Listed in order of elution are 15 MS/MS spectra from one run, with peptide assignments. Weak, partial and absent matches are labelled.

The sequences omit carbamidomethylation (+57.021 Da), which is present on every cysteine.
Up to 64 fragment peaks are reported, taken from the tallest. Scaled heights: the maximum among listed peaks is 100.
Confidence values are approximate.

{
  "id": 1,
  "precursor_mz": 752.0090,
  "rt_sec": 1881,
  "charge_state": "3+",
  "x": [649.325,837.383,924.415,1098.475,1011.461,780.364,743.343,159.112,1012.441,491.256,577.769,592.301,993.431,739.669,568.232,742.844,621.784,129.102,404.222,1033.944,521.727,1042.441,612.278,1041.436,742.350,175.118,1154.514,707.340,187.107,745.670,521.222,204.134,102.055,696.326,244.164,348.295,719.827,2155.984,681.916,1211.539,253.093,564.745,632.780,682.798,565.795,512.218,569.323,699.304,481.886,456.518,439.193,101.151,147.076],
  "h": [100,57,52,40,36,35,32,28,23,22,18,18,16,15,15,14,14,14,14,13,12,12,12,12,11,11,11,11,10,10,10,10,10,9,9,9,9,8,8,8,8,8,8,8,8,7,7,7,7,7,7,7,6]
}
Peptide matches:
- SVDHEKSEELSSSGMGTSGATR isolated at M+2 (99%)
Modifications: none
Monoisotopic mass: 2251.0023 Da
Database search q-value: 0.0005
Identified fragments:
m/z 102.055: Imm-E
m/z 159.112: a2
m/z 175.118: y1
m/z 187.107: b2
m/z 253.093: internal DH
m/z 404.222: y4
m/z 439.193: b4
m/z 491.256: y5
m/z 512.218: b9-H2O²⁺
m/z 521.222: b9²⁺
m/z 521.727: b9²⁺ M+1
m/z 568.232: b5
m/z 577.769: b10²⁺
m/z 592.301: y6
m/z 612.278: b11-H2O²⁺
m/z 649.325: y7
m/z 696.326: b6
m/z 699.304: b13-H2O²⁺
m/z 745.670: precursor-NH3³⁺
m/z 780.364: y8
m/z 837.383: y9
m/z 924.415: y10
m/z 993.431: y11-H2O
m/z 1011.461: y11
m/z 1041.436: b9
m/z 1042.441: b9 M+1
m/z 1098.475: y12
m/z 1154.514: b10
m/z 1211.539: y13

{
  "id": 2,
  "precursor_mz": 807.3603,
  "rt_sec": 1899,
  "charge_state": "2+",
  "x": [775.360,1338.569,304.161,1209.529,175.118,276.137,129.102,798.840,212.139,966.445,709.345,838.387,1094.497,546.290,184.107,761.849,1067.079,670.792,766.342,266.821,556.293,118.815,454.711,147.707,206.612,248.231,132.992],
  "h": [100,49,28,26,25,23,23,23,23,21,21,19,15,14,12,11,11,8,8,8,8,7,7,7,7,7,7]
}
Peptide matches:
- M[Oxidation]KEDQQEYLEER (99%)
Modifications: oxidation on M1
Monoisotopic mass: 1612.7039 Da
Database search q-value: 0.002
Identified fragments:
m/z 175.118: y1
m/z 212.139: b2-CH4SO
m/z 276.137: b2
m/z 304.161: y2
m/z 546.290: y4
m/z 709.345: y5
m/z 775.360: precursor-CH4SO²⁺
m/z 798.840: precursor-NH3²⁺
m/z 838.387: y6
m/z 966.445: y7
m/z 1094.497: y8
m/z 1209.529: y9
m/z 1338.569: y10

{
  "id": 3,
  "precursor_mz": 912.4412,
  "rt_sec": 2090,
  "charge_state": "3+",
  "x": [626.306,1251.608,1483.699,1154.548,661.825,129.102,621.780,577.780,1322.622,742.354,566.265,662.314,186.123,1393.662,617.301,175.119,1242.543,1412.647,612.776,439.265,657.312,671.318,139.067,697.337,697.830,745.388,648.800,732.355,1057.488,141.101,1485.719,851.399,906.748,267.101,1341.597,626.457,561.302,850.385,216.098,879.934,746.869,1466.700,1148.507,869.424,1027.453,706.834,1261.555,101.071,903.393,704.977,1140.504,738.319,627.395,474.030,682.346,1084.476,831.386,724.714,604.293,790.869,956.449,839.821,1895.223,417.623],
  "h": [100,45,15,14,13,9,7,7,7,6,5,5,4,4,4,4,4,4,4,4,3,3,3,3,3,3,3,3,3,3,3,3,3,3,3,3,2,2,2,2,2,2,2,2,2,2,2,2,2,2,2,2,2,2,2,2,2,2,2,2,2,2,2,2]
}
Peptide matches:
- GKGPVQDEESSQVAAPPTSHQTQAER isolated at M+1 (99%)
Modifications: none
Monoisotopic mass: 2733.2954 Da
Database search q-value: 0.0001
Identified fragments:
m/z 101.071: Imm-Q
m/z 175.119: y1
m/z 186.123: b2
m/z 216.098: internal SQ
m/z 439.265: b5
m/z 577.780: y10²⁺
m/z 604.293: y5
m/z 612.776: b12-H2O²⁺
m/z 617.301: y11-H2O²⁺
m/z 621.780: b12²⁺
m/z 626.306: y11²⁺
m/z 661.825: y12²⁺
m/z 662.314: b13-H2O²⁺
m/z 671.318: b13²⁺
m/z 682.346: b7
m/z 697.337: y13²⁺
m/z 697.830: b14-H2O²⁺
m/z 706.834: b14²⁺
m/z 732.355: y6
m/z 742.354: b15²⁺
m/z 746.869: y14²⁺
m/z 790.869: b16²⁺
m/z 831.386: y23³⁺
m/z 851.399: y7-H2O
m/z 869.424: y7
m/z 956.449: y8
m/z 1027.453: b10
m/z 1057.488: y9
m/z 1084.476: y20²⁺
m/z 1148.507: y21²⁺
m/z 1154.548: y10
m/z 1242.543: b12
m/z 1251.608: y11
m/z 1322.622: y12
m/z 1341.597: b13
m/z 1393.662: y13
m/z 1412.647: b14
m/z 1466.700: b15-NH3
m/z 1483.699: b15

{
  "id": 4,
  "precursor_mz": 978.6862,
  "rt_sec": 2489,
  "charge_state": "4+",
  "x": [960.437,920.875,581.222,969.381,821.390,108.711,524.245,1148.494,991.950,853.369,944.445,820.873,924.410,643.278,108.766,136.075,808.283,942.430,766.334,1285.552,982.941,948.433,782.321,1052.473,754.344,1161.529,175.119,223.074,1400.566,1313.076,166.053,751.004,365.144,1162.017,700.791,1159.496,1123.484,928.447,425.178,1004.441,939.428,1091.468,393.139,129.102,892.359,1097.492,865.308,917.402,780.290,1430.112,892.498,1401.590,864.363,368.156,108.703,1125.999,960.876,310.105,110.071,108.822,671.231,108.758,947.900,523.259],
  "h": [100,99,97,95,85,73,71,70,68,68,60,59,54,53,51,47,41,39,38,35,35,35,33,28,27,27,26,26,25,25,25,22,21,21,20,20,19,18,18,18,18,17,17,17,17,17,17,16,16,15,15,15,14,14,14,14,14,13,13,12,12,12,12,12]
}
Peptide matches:
- TEHGVPSQDAHPQQQPSASPNGASTDYAQASGKPSSSGM[Oxidation] isolated at M+1 (99%)
Modifications: oxidation on M39
Monoisotopic mass: 3909.7096 Da
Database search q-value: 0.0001
Identified fragments:
m/z 110.071: Imm-H
m/z 136.075: Imm-Y
m/z 166.053: y1
m/z 223.074: y2
m/z 310.105: y3
m/z 368.156: b3
m/z 425.178: b4
m/z 524.245: b5
m/z 581.222: y6
m/z 751.004: b22³⁺
m/z 766.334: y8
m/z 820.873: b15²⁺
m/z 853.369: y9
m/z 924.410: y10
m/z 939.428: b18-H2O²⁺
m/z 948.433: b18²⁺
m/z 982.941: b19-H2O²⁺
m/z 991.950: b19²⁺
m/z 1004.441: b10-H2O
m/z 1052.473: y11
m/z 1097.492: b21²⁺
m/z 1123.484: y12
m/z 1125.999: b22²⁺
m/z 1159.496: b11
m/z 1161.529: b23²⁺
m/z 1313.076: b26²⁺
m/z 1401.590: y14
m/z 1430.112: b28²⁺

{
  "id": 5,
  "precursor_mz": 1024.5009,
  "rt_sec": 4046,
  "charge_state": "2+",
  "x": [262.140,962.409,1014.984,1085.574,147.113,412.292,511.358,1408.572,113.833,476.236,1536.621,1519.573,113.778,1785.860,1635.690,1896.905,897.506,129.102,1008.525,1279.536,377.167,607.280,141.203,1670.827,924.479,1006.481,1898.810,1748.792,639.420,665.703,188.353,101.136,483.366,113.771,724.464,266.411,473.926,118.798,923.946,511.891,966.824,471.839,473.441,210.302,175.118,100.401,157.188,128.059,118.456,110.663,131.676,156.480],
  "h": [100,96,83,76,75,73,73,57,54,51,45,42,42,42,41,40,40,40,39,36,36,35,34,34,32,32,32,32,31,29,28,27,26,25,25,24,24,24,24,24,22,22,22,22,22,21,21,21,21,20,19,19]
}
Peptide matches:
- KGLLVQEESTPEEMVDDK isolated at M+1 (99%)
Modifications: none
Monoisotopic mass: 2045.9827 Da
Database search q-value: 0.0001
Identified fragments:
m/z 129.102: y1-H2O
m/z 147.113: y1
m/z 262.140: y2
m/z 377.167: y3
m/z 412.292: b4
m/z 476.236: y4
m/z 483.366: a5
m/z 511.358: b5
m/z 607.280: y5
m/z 639.420: b6
m/z 897.506: b8
m/z 962.409: y8
m/z 1014.984: precursor-H2O²⁺
m/z 1085.574: b10
m/z 1279.536: y11
m/z 1408.572: y12
m/z 1536.621: y13
m/z 1635.690: y14
m/z 1670.827: b15
m/z 1748.792: y15
m/z 1785.860: b16

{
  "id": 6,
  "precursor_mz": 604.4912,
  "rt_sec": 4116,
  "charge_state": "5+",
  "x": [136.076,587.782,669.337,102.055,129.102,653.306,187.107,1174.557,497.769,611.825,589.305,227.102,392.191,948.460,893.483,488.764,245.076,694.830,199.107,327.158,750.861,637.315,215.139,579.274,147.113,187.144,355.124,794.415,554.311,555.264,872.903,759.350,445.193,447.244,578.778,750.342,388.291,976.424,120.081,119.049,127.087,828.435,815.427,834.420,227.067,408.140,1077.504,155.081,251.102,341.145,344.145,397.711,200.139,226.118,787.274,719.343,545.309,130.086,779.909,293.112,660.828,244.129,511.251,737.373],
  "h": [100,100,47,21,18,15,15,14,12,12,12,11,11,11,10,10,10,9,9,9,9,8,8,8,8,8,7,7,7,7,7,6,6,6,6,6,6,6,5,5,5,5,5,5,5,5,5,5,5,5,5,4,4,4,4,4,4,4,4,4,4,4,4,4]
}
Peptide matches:
- DKLNSHVVTIDDYEDVPENSEDDLKK isolated at M+1 (99%)
Modifications: none
Monoisotopic mass: 3016.4149 Da
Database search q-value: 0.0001
Identified fragments:
m/z 102.055: Imm-E
m/z 129.102: y1-H2O
m/z 130.086: y1-NH3
m/z 136.076: Imm-Y
m/z 147.113: y1
m/z 187.144: internal TI-CO
m/z 215.139: internal TI
m/z 226.118: b2-H2O
m/z 227.067: internal ED-H2O
m/z 227.102: b2-NH3
m/z 244.129: b2
m/z 245.076: internal ED
m/z 293.112: internal YE
m/z 341.145: internal PEN
m/z 344.145: internal IDD
m/z 388.291: y3
m/z 392.191: y10³⁺
m/z 397.711: b7²⁺
m/z 408.140: internal DYE
m/z 445.193: internal TIDD
m/z 447.244: b8²⁺
m/z 488.764: b9-H2O²⁺
m/z 497.769: b9²⁺
m/z 545.309: b10-H2O²⁺
m/z 554.311: b10²⁺
m/z 578.778: y10-H2O²⁺
m/z 579.274: y10-NH3²⁺
m/z 587.782: y10²⁺
m/z 611.825: b11²⁺
m/z 637.315: y11²⁺
m/z 660.828: b12-NH3²⁺
m/z 669.337: b12²⁺
m/z 694.830: y12²⁺
m/z 750.342: y13-H2O²⁺
m/z 759.350: y13²⁺
m/z 794.415: b7
m/z 834.420: y7
m/z 872.903: b15²⁺
m/z 893.483: b8
m/z 948.460: y8
m/z 1077.504: y9
m/z 1174.557: y10

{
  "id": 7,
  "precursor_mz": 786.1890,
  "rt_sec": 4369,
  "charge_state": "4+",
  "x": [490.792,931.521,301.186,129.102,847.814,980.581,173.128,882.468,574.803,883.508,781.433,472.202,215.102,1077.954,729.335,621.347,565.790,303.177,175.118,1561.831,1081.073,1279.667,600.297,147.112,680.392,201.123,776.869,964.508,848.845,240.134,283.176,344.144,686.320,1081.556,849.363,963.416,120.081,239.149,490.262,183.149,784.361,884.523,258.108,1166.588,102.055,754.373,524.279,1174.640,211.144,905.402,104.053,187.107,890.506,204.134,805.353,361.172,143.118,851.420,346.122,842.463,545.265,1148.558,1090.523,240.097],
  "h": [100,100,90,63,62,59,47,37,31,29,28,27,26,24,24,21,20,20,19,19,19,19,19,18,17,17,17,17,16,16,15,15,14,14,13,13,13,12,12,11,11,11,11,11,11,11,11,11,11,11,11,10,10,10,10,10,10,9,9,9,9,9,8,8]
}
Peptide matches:
- VDEQKPPGITTLPGKVDEQKPPGITTLPGK isolated at M+1 (99%)
Modifications: none
Monoisotopic mass: 3139.7129 Da
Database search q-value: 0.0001
Identified fragments:
m/z 102.055: Imm-E
m/z 129.102: y1-H2O
m/z 147.112: y1
m/z 183.149: internal LP-CO
m/z 187.107: a2
m/z 204.134: y2
m/z 211.144: internal LP
m/z 215.102: b2
m/z 240.097: internal EQ-H2O
m/z 258.108: internal EQ
m/z 283.176: y3-H2O
m/z 301.186: y3
m/z 344.144: b3
m/z 472.202: b4
m/z 490.792: y10²⁺
m/z 524.279: b10-H2O²⁺
m/z 574.803: b11-H2O²⁺
m/z 600.297: b5
m/z 621.347: y18³⁺
m/z 781.433: b15²⁺
m/z 842.463: b24³⁺
m/z 847.814: y25³⁺
m/z 851.420: b8
m/z 883.508: y9
m/z 890.506: y26³⁺
m/z 931.521: y18²⁺
m/z 964.508: b9
m/z 980.581: y10
m/z 1081.073: b20²⁺
m/z 1166.588: b11
m/z 1279.667: b12
m/z 1561.831: b15

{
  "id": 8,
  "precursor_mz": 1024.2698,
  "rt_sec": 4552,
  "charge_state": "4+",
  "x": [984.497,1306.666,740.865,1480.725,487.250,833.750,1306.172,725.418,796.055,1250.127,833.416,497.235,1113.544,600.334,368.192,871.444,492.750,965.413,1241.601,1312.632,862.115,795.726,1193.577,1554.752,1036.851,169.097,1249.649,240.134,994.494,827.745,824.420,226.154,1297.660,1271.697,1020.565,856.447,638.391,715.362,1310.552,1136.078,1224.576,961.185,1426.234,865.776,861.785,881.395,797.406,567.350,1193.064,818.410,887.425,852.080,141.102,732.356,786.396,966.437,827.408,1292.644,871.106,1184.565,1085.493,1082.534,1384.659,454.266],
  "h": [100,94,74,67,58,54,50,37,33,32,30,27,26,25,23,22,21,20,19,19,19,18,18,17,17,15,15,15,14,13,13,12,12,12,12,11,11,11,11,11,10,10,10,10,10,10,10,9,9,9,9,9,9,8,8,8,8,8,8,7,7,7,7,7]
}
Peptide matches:
- KPEVIASPPTPAEQHDEKDTVDILPAAQEPTADLPQDK isolated at M+3 (70%)
- KPEVIASPPTPAEQ[Deamidated]HDEKDTVDILPAAQEPTADLPQDK isolated at M+2 (20%)
The extra dalton could be deamidation or an isotope peak.
Identified fragments for the leading candidate:
m/z 169.097: b3-H2O²⁺
m/z 226.154: b2
m/z 240.134: internal PAA
m/z 368.192: internal PAAQ
m/z 454.266: b4
m/z 487.250: y4
m/z 492.750: y9²⁺
m/z 497.235: internal PAAQE
m/z 567.350: b5
m/z 600.334: y5
m/z 638.391: b6
m/z 715.362: y6
m/z 725.418: b7
m/z 732.356: y14-NH3²⁺
m/z 740.865: y14²⁺
m/z 786.396: y7
m/z 795.726: b22³⁺
m/z 796.055: b22³⁺ M+1
m/z 797.406: y15²⁺
m/z 833.416: b23³⁺
m/z 833.750: b23³⁺ M+1
m/z 871.106: b24³⁺
m/z 871.444: b24³⁺ M+1
m/z 984.497: y9
m/z 1020.565: b10
m/z 1113.544: y10
m/z 1184.565: b22-NH3²⁺
m/z 1193.064: b22²⁺
m/z 1224.576: y11-NH3
m/z 1241.601: y11
m/z 1297.660: b24-NH3²⁺
m/z 1306.172: b24²⁺
m/z 1306.666: b24²⁺ M+1
m/z 1312.632: y12
m/z 1480.725: y14

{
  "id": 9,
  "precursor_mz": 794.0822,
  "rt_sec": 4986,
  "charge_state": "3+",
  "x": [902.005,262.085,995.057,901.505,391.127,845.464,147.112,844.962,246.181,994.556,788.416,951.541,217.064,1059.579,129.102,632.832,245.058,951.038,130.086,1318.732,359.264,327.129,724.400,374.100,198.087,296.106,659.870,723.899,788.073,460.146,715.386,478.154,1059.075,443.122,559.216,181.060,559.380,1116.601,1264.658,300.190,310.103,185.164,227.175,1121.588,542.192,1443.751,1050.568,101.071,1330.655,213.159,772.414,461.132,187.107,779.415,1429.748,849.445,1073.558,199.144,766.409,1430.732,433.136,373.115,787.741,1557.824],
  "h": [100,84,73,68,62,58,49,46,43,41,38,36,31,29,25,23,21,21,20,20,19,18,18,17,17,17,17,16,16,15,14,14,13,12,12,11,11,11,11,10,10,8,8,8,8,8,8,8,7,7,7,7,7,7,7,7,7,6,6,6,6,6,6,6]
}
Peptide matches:
- M[Oxidation]NESVLLEQPYIRDDSILVK isolated at M+2 (99%)
Modifications: oxidation on M1
Monoisotopic mass: 2377.2199 Da
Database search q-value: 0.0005
Identified fragments:
m/z 101.071: Imm-Q
m/z 129.102: y1-H2O
m/z 130.086: y1-NH3
m/z 147.112: y1
m/z 185.164: internal VL-CO
m/z 187.107: internal SV
m/z 198.087: b2-CH4SO
m/z 213.159: internal VL
m/z 227.175: internal LL
m/z 245.058: b2-NH3
m/z 246.181: y2
m/z 262.085: b2
m/z 300.190: internal SVL
m/z 327.129: b3-CH4SO
m/z 359.264: y3
m/z 373.115: b3-H2O
m/z 374.100: b3-NH3
m/z 391.127: b3
m/z 460.146: b4-H2O
m/z 461.132: b4-NH3
m/z 478.154: b4
m/z 559.216: b5-H2O
m/z 559.380: y5
m/z 659.870: y11²⁺
m/z 715.386: y12-NH3²⁺
m/z 723.899: y12²⁺
m/z 724.400: y12²⁺ M+1
m/z 772.414: y7-NH3
m/z 779.415: y13-H2O²⁺
m/z 787.741: precursor-NH3³⁺
m/z 788.073: precursor-NH3³⁺ M+1
m/z 788.416: y13²⁺
m/z 844.962: y14²⁺
m/z 845.464: y14²⁺ M+1
m/z 901.505: y15²⁺
m/z 902.005: y15²⁺ M+1
m/z 951.038: y16²⁺
m/z 951.541: y16²⁺ M+1
m/z 994.556: y17²⁺
m/z 995.057: y17²⁺ M+1
m/z 1050.568: y18-NH3²⁺
m/z 1059.075: y18²⁺
m/z 1059.579: y18²⁺ M+1
m/z 1318.732: y11
m/z 1557.824: y13-H2O

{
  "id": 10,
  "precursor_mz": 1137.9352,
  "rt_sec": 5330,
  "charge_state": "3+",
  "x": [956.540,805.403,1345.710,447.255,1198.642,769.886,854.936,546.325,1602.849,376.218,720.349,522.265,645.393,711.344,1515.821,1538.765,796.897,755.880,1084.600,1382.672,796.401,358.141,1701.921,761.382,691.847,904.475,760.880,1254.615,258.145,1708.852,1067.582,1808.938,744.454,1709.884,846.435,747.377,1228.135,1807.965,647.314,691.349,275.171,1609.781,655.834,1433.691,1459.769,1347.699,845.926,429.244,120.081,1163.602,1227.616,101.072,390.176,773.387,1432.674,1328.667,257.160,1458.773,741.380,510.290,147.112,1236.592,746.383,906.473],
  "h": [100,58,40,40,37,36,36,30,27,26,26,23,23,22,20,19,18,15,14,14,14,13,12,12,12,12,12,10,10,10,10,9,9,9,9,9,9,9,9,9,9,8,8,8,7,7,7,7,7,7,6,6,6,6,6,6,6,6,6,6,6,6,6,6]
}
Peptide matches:
- EVM[Oxidation]ASPRPEQLQGVAVVSGLFNQPDVVVATQK isolated at M+2 (99%)
Modifications: oxidation on M3
Monoisotopic mass: 3408.7711 Da
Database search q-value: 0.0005
Identified fragments:
m/z 101.072: Imm-Q
m/z 120.081: Imm-F
m/z 147.112: y1
m/z 257.160: y2-H2O
m/z 258.145: y2-NH3
m/z 275.171: y2
m/z 358.141: b3-H2O
m/z 376.218: y3
m/z 390.176: internal FNQ
m/z 429.244: y4-H2O
m/z 447.255: y4
m/z 510.290: internal PDVVV
m/z 546.325: y5
m/z 645.393: y6
m/z 691.847: b12²⁺
m/z 711.344: b13-H2O²⁺
m/z 720.349: b13²⁺
m/z 744.454: y7
m/z 760.880: b14-H2O²⁺
m/z 761.382: b14-H2O²⁺ M+1
m/z 769.886: b14²⁺
m/z 796.401: b15-H2O²⁺
m/z 796.897: b15-NH3²⁺
m/z 805.403: b15²⁺
m/z 845.926: b16-H2O²⁺
m/z 846.435: b16-NH3²⁺
m/z 854.936: b16²⁺
m/z 904.475: b17²⁺
m/z 956.540: y9
m/z 1067.582: y10-NH3
m/z 1084.600: y10
m/z 1163.602: b22²⁺
m/z 1198.642: y11
m/z 1227.616: b23²⁺
m/z 1236.592: b11-H2O
m/z 1254.615: b11
m/z 1345.710: y12
m/z 1382.672: b12
m/z 1515.821: y14
m/z 1538.765: b14
m/z 1602.849: y15
m/z 1609.781: b15
m/z 1701.921: y16
m/z 1708.852: b16

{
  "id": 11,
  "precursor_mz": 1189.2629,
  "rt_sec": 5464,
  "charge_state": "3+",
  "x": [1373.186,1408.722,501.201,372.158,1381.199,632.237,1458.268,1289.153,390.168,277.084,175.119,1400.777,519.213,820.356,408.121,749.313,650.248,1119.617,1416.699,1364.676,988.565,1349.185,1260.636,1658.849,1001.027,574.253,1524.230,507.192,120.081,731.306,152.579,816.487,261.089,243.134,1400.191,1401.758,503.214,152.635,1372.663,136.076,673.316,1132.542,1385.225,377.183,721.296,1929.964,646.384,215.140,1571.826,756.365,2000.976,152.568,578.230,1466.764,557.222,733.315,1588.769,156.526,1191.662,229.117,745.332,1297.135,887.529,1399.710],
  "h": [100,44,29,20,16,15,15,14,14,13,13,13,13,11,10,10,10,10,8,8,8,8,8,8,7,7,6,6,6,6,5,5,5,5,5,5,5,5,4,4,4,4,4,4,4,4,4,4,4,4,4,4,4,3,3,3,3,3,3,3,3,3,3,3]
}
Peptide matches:
- EIM[Oxidation]EMVAPAGPMYQAGTLSGNPLAMTAGIETLKR isolated at M+1 (90%)
Modifications: oxidation on M3
Monoisotopic mass: 3563.7496 Da
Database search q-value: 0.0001
Identified fragments:
m/z 136.076: Imm-Y
m/z 175.119: y1
m/z 215.140: a2
m/z 243.134: b2
m/z 261.089: internal EM
m/z 277.084: internal M[Oxidation]E
m/z 372.158: b3-H2O
m/z 390.168: b3
m/z 408.121: internal M[Oxidation]EM
m/z 501.201: b4-H2O
m/z 507.192: internal M[Oxidation]EMV
m/z 519.213: b4
m/z 632.237: b5-H2O
m/z 646.384: y5
m/z 650.248: b5
m/z 731.306: b6-H2O
m/z 749.313: b6
m/z 816.487: y7
m/z 820.356: b7
m/z 887.529: y8
m/z 988.565: y9
m/z 1001.027: y20²⁺
m/z 1119.617: y10
m/z 1260.636: y24²⁺
m/z 1289.153: y25²⁺
m/z 1364.676: y27-NH3²⁺
m/z 1373.186: y27²⁺
m/z 1399.710: y28-H2O²⁺
m/z 1400.191: y28-NH3²⁺
m/z 1400.777: y13
m/z 1408.722: y28²⁺
m/z 1458.268: y29²⁺
m/z 1571.826: y15
m/z 1658.849: y16

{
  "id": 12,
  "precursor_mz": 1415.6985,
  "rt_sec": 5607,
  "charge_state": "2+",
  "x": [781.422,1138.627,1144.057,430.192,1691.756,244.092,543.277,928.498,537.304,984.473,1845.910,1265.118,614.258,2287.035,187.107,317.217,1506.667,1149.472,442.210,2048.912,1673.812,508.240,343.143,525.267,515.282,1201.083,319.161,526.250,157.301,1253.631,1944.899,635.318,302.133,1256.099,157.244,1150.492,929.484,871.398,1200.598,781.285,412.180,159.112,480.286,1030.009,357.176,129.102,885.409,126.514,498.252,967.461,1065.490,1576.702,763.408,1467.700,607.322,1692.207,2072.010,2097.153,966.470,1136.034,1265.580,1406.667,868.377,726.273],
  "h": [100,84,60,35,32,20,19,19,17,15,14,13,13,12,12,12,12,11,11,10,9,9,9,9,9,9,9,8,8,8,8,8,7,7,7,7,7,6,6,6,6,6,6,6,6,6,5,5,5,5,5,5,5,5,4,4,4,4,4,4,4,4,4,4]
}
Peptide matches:
- SVDQLPMNVGDEKYDPLFPFGYGLK isolated at M+1 (99%)
Modifications: none
Monoisotopic mass: 2828.3731 Da
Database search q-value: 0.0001
Identified fragments:
m/z 129.102: y1-H2O
m/z 159.112: a2
m/z 187.107: b2
m/z 244.092: internal DQ
m/z 302.133: b3
m/z 317.217: y3
m/z 343.143: internal PMN
m/z 357.176: internal DQL
m/z 412.180: b4-H2O
m/z 430.192: b4
m/z 442.210: internal PMNV
m/z 480.286: y4
m/z 515.282: a5
m/z 525.267: b5-H2O
m/z 526.250: b5-NH3
m/z 537.304: y5
m/z 543.277: b5
m/z 614.258: internal PMNVGD
m/z 635.318: internal PFGYGL
m/z 781.422: y7
m/z 868.377: b8-NH3
m/z 885.409: b8
m/z 928.498: y8
m/z 966.470: b9-H2O
m/z 967.461: b9-NH3
m/z 984.473: b9
m/z 1030.009: y18²⁺
m/z 1138.627: y10
m/z 1144.057: y20²⁺
m/z 1200.598: y21²⁺
m/z 1406.667: precursor-NH3²⁺
m/z 1691.756: b15
m/z 1845.910: y16

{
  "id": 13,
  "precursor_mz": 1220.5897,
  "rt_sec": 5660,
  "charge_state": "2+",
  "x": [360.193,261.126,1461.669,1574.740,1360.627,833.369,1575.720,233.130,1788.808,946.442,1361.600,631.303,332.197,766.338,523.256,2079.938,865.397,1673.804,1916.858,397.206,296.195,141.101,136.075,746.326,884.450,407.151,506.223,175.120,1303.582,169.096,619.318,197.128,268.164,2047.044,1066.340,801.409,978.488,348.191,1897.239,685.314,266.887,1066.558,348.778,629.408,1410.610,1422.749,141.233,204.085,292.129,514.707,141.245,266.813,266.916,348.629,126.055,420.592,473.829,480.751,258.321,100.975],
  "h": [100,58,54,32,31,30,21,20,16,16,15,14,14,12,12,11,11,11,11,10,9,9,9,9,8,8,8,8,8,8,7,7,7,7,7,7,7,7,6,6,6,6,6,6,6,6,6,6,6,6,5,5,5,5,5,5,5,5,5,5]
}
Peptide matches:
- M[Oxidation]LVYQDVITGDELLSDSFSYK isolated at M+1 (99%)
Modifications: oxidation on M1
Monoisotopic mass: 2438.1563 Da
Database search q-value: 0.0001
Identified fragments:
m/z 136.075: Imm-Y
m/z 197.128: b2-CH4SO
m/z 233.130: a2
m/z 261.126: b2
m/z 292.129: internal YQ
m/z 296.195: b3-CH4SO
m/z 332.197: a3
m/z 360.193: b3
m/z 397.206: y3
m/z 407.151: internal YQD
m/z 506.223: internal VYQD
m/z 523.256: b4
m/z 631.303: y5
m/z 746.326: y6
m/z 766.338: b6
m/z 801.409: b7-CH4SO
m/z 833.369: y7
m/z 865.397: b7
m/z 946.442: y8
m/z 978.488: b8
m/z 1303.582: y11
m/z 1360.627: y12
m/z 1461.669: y13
m/z 1574.740: y14
m/z 1673.804: y15
m/z 1788.808: y16
m/z 1916.858: y17
m/z 2079.938: y18

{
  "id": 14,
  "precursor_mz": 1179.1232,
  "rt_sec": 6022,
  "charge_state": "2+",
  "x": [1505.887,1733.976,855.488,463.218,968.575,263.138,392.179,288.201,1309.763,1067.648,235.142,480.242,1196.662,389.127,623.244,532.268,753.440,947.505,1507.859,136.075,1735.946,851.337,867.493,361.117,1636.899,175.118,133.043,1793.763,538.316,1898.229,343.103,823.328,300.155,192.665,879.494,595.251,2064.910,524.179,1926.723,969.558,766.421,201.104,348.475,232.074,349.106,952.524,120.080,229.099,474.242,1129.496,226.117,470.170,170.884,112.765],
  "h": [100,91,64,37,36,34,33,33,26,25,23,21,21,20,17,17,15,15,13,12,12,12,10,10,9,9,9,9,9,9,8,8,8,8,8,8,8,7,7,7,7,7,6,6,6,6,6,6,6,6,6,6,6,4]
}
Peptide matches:
- YVEACPMPVLEVLPLIEDIR isolated at M+1 (99%)
Modifications: only the fixed ones
Monoisotopic mass: 2355.2218 Da
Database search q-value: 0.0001
Identified fragments:
m/z 133.043: Imm-C(cam)
m/z 136.075: Imm-Y
m/z 175.118: y1
m/z 201.104: internal PM-CO
m/z 229.099: internal PM
m/z 232.074: internal AC
m/z 235.142: a2
m/z 263.138: b2
m/z 288.201: y2
m/z 300.155: internal VEA
m/z 343.103: internal EAC-H2O
m/z 361.117: internal EAC
m/z 389.127: internal CPM
m/z 392.179: b3
m/z 463.218: b4
m/z 532.268: y4
m/z 595.251: a5
m/z 623.244: b5
m/z 753.440: y13²⁺
m/z 851.337: b7
m/z 855.488: y7
m/z 867.493: y15²⁺
m/z 947.505: y16²⁺
m/z 968.575: y8
m/z 1067.648: y9
m/z 1309.763: y11
m/z 1505.887: y13
m/z 1733.976: y15

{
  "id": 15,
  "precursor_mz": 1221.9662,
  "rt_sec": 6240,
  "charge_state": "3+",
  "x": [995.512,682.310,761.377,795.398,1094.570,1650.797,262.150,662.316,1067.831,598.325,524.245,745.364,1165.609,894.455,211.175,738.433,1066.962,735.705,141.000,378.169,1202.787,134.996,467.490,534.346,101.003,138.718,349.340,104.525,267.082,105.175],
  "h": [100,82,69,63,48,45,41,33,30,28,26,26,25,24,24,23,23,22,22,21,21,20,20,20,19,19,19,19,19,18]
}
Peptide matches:
- VYDVQGVPSLVILDSDAQIIQEDAVTVISAFDSR isolated at M+1 (90%)
Modifications: none
Monoisotopic mass: 3661.8727 Da
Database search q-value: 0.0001
Identified fragments:
m/z 262.150: y2
m/z 378.169: b3
m/z 524.245: y4
m/z 662.316: b6
m/z 682.310: y6
m/z 761.377: b7
m/z 795.398: y7
m/z 894.455: y8
m/z 995.512: y9
m/z 1094.570: y10
m/z 1165.609: y11

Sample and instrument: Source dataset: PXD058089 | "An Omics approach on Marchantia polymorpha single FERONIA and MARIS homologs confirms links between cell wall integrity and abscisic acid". Sample organism: Marchantia polymorpha. Sample conditions: run type: fraction series; material: thallus with rhizoids; pooled conditions: Tak-1, Tak-2, Mpfer-1, Mpmri-1; extract: strong cation exchange fractionation; fraction: SCX fraction 7. Enzyme: trypsin. For these measurements the instrument was Q Exactive Plus and fragmentation was done by HCD.